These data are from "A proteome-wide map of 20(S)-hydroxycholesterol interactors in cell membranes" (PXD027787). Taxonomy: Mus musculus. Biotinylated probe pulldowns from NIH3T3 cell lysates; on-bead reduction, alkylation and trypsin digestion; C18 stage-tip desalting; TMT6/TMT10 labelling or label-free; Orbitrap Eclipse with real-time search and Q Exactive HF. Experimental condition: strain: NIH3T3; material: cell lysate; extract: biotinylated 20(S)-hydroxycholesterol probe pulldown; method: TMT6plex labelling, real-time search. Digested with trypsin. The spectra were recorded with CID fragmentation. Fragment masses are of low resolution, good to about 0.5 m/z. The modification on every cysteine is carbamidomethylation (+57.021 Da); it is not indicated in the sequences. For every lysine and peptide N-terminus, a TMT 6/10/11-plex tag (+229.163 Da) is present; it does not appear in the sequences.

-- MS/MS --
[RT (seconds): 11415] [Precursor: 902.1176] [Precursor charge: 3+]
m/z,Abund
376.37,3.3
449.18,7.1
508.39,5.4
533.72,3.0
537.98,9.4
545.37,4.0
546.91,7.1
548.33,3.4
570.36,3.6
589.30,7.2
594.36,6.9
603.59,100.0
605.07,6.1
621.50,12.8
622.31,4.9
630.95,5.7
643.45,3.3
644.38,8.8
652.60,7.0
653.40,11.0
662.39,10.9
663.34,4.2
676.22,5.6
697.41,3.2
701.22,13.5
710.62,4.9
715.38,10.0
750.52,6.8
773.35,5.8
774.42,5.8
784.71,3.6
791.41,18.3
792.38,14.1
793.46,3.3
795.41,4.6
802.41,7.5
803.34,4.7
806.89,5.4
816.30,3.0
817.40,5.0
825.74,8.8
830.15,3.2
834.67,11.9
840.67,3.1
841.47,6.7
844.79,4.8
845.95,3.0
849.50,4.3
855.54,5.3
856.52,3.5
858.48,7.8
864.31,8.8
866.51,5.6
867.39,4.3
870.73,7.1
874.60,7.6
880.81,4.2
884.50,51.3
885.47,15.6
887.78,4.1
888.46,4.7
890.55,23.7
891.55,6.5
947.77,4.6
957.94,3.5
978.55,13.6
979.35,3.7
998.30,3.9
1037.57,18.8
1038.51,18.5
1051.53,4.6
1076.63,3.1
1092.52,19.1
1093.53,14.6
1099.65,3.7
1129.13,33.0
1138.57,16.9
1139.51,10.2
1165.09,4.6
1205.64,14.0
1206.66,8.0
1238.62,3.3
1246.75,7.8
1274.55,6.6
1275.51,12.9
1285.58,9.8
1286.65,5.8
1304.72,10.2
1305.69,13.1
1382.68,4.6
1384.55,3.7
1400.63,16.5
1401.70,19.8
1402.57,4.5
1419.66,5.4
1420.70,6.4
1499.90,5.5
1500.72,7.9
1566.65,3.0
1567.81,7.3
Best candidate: FMIGNGENLVDFTFVENVVHGH 0.99
Mods: only the fixed ones
Formula: C120[13C]4H183N30[15N]O35S
Calculated monoisotopic mass: 2703.3318 Da
Observed mass: 2703.331 Da
Residues the ladder does not order: F1-M2, G4-G6, V19-H20
What each peak is: y4 at 449.18, b2 at 508.39, y5 at 548.33, b9^2 at 603.59, b3 at 621.50, b3 13C at 622.31, y11^2 at 643.45, y6-H2O at 644.38, y6 at 662.39, y6 13C at 663.34, y12^2 or b11-H2O^2 at 701.22, y13^2 at 750.52, y7-H2O at 773.35, y7 at 791.41, y14^2 at 806.89, b13-H2O^2 at 825.74, b13^2 at 834.67, b6 at 849.50, y15^2 at 864.31, y8 at 890.55, y8 13C at 891.55, b7 at 978.55, y9 at 1037.57, b8 at 1092.52, b8 13C at 1093.53, y10 at 1138.57, y10 13C at 1139.51, b9 at 1205.64, b9 13C at 1206.66, b20^2 at 1246.75, b21^2 at 1275.51, y11 at 1285.58, b10 at 1304.72, y12 at 1400.63, b11-H2O at 1401.70, b11-H2O 13C at 1402.57, b11 at 1419.66, y13 at 1499.90